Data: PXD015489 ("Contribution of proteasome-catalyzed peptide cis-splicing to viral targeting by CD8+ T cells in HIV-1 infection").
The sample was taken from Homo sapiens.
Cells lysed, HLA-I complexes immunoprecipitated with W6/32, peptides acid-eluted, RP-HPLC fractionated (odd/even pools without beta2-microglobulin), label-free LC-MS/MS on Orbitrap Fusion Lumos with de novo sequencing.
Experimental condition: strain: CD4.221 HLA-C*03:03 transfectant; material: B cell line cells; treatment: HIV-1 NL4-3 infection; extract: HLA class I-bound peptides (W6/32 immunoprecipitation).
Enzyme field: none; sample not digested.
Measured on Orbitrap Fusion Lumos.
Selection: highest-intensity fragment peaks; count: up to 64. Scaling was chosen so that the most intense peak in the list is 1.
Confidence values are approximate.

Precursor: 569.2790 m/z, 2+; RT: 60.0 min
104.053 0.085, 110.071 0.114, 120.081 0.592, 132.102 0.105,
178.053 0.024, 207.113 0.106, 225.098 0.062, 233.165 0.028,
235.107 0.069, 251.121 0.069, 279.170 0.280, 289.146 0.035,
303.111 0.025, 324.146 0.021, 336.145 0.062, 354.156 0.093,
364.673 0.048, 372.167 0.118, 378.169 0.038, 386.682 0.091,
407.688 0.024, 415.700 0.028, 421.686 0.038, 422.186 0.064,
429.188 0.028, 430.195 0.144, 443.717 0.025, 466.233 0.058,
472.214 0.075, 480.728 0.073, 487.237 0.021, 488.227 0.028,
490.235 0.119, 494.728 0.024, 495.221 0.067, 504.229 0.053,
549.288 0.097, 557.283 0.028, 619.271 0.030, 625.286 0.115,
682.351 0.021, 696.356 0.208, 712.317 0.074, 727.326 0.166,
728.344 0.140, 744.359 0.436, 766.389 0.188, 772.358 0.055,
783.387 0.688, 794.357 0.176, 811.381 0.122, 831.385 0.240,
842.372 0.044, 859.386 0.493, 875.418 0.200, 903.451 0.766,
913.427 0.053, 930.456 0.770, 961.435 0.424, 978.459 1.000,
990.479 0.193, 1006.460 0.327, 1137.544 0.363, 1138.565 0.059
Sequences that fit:
#1 FSHGKGNMFL | 99%
Modifications: none
Elemental formula: C52H76N14O13S
Calculated monoisotopic mass: 1136.5437 Da
Precursor error: -0.2 ppm
Cleavages seen: 8 of 9
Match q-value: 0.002
Species: Homo sapiens
Observed mass: 1136.543 Da
Residues whose order the peaks leave open: G6-N7
Fragment matches: 104.053 -> immonium M, 110.071 -> immonium H, 120.081 -> immonium F, 132.102 -> y1, 207.113 -> a2, 235.107 -> b2, 279.170 -> y2, 303.111 -> internal GNM, 354.156 -> b3-H2O, 364.673 -> b7^2, 372.167 -> b3, 421.686 -> b8-NH3^2, 429.188 -> b4, 430.195 -> b8^2, 443.717 -> y8-NH3^2, 487.237 -> y9-NH3^2, 494.728 -> b9-H2O^2, 495.221 -> b9-NH3^2, 557.283 -> b5, 728.344 -> b7, 766.389 -> y7, 831.385 -> a8, 859.386 -> b8, 903.451 -> y8, 978.459 -> a9, 990.479 -> y9, 1006.460 -> b9, 1137.544 -> precursor